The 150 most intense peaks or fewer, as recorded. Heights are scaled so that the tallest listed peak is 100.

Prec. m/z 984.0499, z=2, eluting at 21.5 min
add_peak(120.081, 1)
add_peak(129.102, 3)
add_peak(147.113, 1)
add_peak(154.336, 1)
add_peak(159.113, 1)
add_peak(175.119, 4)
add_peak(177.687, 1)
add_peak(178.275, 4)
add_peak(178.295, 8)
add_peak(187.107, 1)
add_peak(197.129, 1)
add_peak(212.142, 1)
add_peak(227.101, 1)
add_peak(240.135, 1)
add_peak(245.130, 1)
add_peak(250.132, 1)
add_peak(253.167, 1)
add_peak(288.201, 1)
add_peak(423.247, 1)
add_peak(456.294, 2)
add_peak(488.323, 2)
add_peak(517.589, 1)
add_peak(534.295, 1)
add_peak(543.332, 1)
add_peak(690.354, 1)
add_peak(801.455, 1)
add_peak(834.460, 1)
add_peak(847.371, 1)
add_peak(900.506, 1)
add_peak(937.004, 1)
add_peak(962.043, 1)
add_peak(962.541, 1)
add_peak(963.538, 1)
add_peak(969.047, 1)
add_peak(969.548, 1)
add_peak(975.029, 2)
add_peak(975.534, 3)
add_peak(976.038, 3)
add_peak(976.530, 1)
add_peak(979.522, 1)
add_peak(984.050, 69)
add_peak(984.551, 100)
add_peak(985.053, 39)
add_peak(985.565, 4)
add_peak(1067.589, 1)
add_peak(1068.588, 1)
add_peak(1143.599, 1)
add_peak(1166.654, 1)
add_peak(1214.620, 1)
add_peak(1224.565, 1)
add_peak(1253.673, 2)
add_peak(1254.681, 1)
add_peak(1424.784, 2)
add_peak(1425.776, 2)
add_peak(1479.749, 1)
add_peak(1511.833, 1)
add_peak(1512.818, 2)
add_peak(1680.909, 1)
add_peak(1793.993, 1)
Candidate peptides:
* SVIRSPLANEVSPETVLR 0.99
Mods: none; From protein: Interferon-inducible GTPase 5 (Irgc, Q8C262); Organism: Mus musculus; Precursor neutral mass: 1966.085 Da; Order taken from the database: S1-V2, P6-L7, N9-E10, P13-E14, T15-V16
Fragment ions:
984.551 → precursor^2 M+1
984.050 → precursor^2
985.053 → precursor^2 M+2
175.119 → y1
975.534 → precursor-NH3^2
976.038 → precursor-NH3^2 M+1
1424.784 → y13
1425.776 → y13 M+1
456.294 → b4
975.029 → precursor-H2O^2
488.323 → y4
1253.673 → b12
900.506 → y8
1143.599 → y10
1254.681 → b12 M+1
1067.589 → b10
1511.833 → y14
543.332 → b5
1214.620 → y11
1166.654 → b11
159.113 → a2
534.295 → b10^2
801.455 → y7
288.201 → y2
1068.588 → b10 M+1
834.460 → y15^2
187.107 → b2
227.101 → internal PE

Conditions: Sampled organism(s): Mus musculus. Recorded for this sample: material: chromatoid body from testis; genotype: control (Smg6 floxed, Ngn3-Cre negative); extract: DDX4 immunoprecipitation (chromatoid body isolation). Protein digestion was performed with trypsin. These are HCD spectra acquired on LTQ Orbitrap Elite.